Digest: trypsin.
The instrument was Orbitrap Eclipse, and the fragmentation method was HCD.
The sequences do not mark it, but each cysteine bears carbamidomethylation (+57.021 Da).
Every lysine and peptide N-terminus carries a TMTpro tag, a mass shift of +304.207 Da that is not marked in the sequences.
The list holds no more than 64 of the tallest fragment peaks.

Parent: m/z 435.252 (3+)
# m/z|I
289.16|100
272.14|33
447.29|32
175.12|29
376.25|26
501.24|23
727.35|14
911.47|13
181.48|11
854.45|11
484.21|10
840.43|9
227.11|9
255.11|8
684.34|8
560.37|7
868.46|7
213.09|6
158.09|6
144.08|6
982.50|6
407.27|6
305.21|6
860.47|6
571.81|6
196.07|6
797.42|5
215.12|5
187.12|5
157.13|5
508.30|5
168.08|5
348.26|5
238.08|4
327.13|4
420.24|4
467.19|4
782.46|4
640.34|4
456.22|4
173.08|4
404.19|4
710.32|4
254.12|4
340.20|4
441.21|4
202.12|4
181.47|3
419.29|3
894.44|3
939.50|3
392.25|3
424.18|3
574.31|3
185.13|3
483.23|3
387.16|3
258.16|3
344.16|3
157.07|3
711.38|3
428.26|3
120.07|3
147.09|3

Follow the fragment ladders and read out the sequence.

The uncharged mass of the precursor at m/z 435.252 (3+) is 1302.734 Da.

y ions in order from the C-terminus, measured from water plus a proton (19.018):
y1 175.12: +156.10 = R
y2 289.16: +114.04 = N
y3 404.19: +115.03 = D
y4 501.24: +97.05 = P
Delta mass, final y ion to intact peptide (MH+): 802.50 = a gap of unknown composition

Take a proton (1.007) as the start and read the b series from the N-terminus:
b1 376.25: +375.24 = A with the terminal +304.21
b2 447.29: +71.04 = A
b3 560.37: +113.08 = L/I

Between the cleavages of b 560.37 and y 501.24, by the precursor mass: 243.14 = a mass that would fit R + S

Together the steps give AAL{243.14}PDNR, with each open stretch written as its mass. Leu and Ile weigh the same, so both are written L.

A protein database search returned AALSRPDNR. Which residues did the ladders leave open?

243.14 Da is SR, whose residues add up to 243.133.
Its calculated mass is 1302.733 Da, and the precursor gives 1302.734.

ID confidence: 99%
Fragment matches: y2 = 289.16; y2-17 = 272.14; b2 = 447.29; y1 = 175.12; b1 = 376.25; y4 = 501.24; y6-17 = 727.35; y8-17 = 911.47; y4-17 = 484.21; y7-17 = 840.43; b3 = 560.37; int PD = 213.09; y1-17 = 158.09; cleaved tag = 305.21; int AL-28 = 157.13; b7^2 = 508.30; a1 = 348.26; int PDN = 327.13; int SRPD = 456.22; y3 = 404.19; a2 = 419.29; int AL = 185.13; y4-18 = 483.23; y3-17 = 387.16; int ALSR = 428.26